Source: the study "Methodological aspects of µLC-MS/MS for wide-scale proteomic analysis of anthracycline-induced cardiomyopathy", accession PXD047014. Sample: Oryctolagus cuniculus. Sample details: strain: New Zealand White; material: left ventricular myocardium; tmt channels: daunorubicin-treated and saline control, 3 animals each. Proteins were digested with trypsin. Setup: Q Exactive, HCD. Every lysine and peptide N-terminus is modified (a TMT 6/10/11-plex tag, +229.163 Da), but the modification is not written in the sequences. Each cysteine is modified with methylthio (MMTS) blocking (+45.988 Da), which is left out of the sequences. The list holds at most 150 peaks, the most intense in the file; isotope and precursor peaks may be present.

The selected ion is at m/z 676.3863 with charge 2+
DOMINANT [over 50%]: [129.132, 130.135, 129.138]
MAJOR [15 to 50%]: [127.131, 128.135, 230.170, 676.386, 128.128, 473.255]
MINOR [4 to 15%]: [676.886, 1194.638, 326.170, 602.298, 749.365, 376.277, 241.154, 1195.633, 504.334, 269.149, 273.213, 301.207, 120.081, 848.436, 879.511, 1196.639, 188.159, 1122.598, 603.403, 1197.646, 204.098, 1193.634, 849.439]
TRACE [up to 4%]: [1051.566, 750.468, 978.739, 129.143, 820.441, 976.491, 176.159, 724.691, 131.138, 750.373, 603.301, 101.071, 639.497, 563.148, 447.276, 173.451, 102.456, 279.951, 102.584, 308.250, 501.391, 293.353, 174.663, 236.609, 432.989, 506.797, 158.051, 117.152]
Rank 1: AGDEFVQK (prob. 0.99)
Mods: only the fixed ones; Mass error: +2.3 ppm; Bond coverage: 6 of 7; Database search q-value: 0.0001; Species: Oryctolagus cuniculus; Observed mass: 1350.758 Da; Stretches of unproven order: G2-D3
Peak assignments: immonium Q at 101.071 | immonium F at 120.081 | reporter ion at 127.131 | reporter ion at 128.128 | reporter ion at 128.135 | reporter ion at 129.132 | reporter ion at 129.138 | reporter ion at 129.143 | reporter ion at 130.135 | reporter ion at 131.138 | whole tag at 230.170 | a1 at 273.213 | b1 at 301.207 | y1 at 376.277 | b3 at 473.255 | y2 at 504.334 | b4 at 602.298 | b4 iso1 at 603.301 | y3 at 603.403 | prec^2+ at 676.386 | prec^2+ iso1 at 676.886 | b5 at 749.365 | b5 iso1 at 750.373 | y4 at 750.468 | a6 at 820.441 | b6 at 848.436 | b6 iso1 at 849.439 | y5 at 879.511 | b7 at 976.491 | y7 at 1051.566